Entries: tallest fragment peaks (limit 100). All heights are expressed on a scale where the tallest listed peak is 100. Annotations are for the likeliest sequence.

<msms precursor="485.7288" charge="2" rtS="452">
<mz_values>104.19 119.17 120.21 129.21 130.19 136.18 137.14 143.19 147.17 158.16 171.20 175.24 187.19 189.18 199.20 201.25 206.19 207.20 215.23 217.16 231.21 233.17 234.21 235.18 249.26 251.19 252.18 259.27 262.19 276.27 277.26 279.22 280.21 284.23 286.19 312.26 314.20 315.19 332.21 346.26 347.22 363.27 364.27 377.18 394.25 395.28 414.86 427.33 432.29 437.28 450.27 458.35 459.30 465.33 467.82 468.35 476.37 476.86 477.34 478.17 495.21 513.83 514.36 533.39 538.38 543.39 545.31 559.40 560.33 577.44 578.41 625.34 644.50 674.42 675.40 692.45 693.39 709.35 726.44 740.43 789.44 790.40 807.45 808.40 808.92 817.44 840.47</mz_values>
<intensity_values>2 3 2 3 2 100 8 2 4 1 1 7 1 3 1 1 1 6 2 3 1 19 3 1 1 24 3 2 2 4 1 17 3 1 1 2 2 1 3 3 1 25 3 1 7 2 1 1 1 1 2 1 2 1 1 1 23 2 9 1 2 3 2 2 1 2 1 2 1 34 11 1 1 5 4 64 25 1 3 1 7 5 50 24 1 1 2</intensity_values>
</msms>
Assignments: 175.24 (y1); 251.19 (a2); 259.27 (y2-NH3); 276.27 (y2); 279.22 (b2); 346.26 (y3-NH3); 363.27 (y3); 364.27 (y3 M+1); 394.25 (b3); 395.28 (b3 M+1); 459.30 (y4-NH3); 476.37 (y4); 495.21 (b4); 559.40 (y5-H2O); 577.44 (y5); 578.41 (y5 M+1); 674.42 (y6-H2O); 692.45 (y6); 693.39 (y6 M+1); 789.44 (y7-H2O); 807.45 (y7); 808.40 (y7 M+1)
Possible identities: {"YDDTLSTR": "99%"}
Formula: C40H63N11O17
Explained intensity: 58%
Bond coverage: 7 of 7
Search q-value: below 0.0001
From protein: PfkB domain protein (Nmar_1745, A9A2W4)
Species: Nitrosopumilus maritimus
Measured neutral mass: 969.443 Da

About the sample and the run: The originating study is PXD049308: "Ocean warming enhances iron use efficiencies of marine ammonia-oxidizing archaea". Sample: Nitrosopumilus maritimus SCM1. The sample was digested using trypsin. Data were collected on Orbitrap Fusion. The fragment scans are low resolution (about ±0.5 m/z).